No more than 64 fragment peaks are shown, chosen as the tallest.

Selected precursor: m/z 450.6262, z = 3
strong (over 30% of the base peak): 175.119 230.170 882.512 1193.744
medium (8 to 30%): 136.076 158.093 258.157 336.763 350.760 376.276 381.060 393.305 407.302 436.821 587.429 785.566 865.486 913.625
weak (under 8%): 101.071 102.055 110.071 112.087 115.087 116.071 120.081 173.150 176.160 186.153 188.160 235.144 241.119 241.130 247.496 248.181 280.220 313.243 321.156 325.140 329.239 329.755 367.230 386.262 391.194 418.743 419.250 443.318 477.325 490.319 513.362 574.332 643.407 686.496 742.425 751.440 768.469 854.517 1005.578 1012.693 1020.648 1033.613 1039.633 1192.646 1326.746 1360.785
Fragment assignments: y1 = 175.119; b1 = 587.429; b2 = 686.496; b3 = 785.566; b4 = 913.625; b5 = 1012.693; y1-17 = 158.093; y2-17 = 321.156; imm Q = 101.071; imm R-17 = 112.087; imm Y = 136.076; intact tag = 230.170
Peptide call: (+229.16)-K(+229.16)VVQVYR
ID confidence: near certain
Close rivals: none found
PTMs: a TMT 6/10/11-plex tag on the N-terminus and a TMT 6/10/11-plex tag on K1 | Molecular formula: C57[13C]8H110N14[15N]2O14 | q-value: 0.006

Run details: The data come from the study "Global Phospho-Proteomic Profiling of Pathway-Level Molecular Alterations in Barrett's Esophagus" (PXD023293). Source organism: Homo sapiens. Sample conditions: material: esophageal biopsy; multiplexed: Barrett's esophagus, paired adjacent normal and non-Barrett's control biopsies. Peptides were generated by digestion with trypsin. Note that the instrument was Q Exactive HF-X. Note that fragments of known charge are reported as if singly charged.